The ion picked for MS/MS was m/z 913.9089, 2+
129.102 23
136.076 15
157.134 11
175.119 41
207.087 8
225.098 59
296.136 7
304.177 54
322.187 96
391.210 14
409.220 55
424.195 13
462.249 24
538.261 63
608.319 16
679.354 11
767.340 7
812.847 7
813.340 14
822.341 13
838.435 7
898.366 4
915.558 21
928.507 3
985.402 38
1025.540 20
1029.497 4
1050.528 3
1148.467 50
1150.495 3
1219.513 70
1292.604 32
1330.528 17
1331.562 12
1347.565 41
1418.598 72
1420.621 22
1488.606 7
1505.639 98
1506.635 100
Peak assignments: [(1506.635, "y13 M+1"), (1505.639, "y13"), (322.187, "b3"), (1418.598, "b13"), (1219.513, "y10"), (538.261, "y4"), (225.098, "int HS"), (409.220, "b4"), (304.177, "b3-H2O"), (1148.467, "y9"), (175.119, "y1"), (1347.565, "y11"), (985.402, "y8"), (462.249, "b5-H2O"), (1330.528, "y11-NH3"), (608.319, "b6"), (136.076, "Imm-Y"), (813.340, "y14-NH3++"), (391.210, "b4-H2O"), (424.195, "int HSAQ"), (679.354, "b7"), (157.134, "a2"), (207.087, "int HS-H2O"), (767.340, "y6"), (1488.606, "y13-NH3"), (812.847, "y14-H2O++"), (296.136, "int HSA")]
Plausible peptides:
#1 AIHSAQAYAM[+15.9949]NDEFSR [moderate]
#2 AIHSAQAYSMNDEFSR [very low]
The evidence is split between these peptides.

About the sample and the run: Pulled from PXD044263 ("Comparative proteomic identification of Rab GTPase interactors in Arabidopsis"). Organism(s): Arabidopsis thaliana. Conditions of this sample: strain: Col-0; material: roots; treatment: naphthyl acetic acid; dose: 5 µM; time: 3 days after treatment (17 days growth); medium: 0.3x Murashige and Skoog, 1% sucrose, liquid; extract: anti-GFP co-immunoprecipitation of crosslinked microsomes. Protease used: trypsin. The instrument in this experiment was Q Exactive.